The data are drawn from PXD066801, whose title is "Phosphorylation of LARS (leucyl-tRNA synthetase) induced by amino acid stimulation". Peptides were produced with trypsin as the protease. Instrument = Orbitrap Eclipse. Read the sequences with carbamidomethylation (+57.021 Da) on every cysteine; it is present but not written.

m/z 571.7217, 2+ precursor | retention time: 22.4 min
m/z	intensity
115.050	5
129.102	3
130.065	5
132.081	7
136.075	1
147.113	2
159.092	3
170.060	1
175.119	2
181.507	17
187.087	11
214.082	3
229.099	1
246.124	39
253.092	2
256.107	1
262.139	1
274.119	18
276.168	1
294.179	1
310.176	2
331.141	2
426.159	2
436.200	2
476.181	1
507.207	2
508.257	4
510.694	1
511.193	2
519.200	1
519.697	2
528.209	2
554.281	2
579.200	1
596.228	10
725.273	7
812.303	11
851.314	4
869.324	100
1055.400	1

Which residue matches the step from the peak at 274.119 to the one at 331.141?
Observed difference: 57.022. Matching residue: glycine (G). Residue mass: 57.021.

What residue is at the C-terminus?
That is arginine (R).

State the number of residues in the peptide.
The peptide has 9 residues.

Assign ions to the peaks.
175.119: y(1) +R
276.168: y(2) +T
436.200: y(3) +C
596.228: y(4) +C
725.273: y(5) +E
812.303: y(6) +S
869.324: y(7) +G
1055.400: y(8) +W
528.209: y(8)^2+
274.119: b(2) +SW
331.141: b(3) +G
579.200: y(4)-17
851.314: y(7)-18
426.159: y(7)-18^2+
519.200: y(8)-18^2+
519.697: y(8)-17^2+
256.107: b(2)-18
246.124: a(2)
159.092: imm(W)

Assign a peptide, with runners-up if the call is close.
SWGSECCTR (prob. 0.99)

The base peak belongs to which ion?
m/z 869.324 corresponds to y(7), i.e. the last 7 residues (GSECCTR), charge 1+.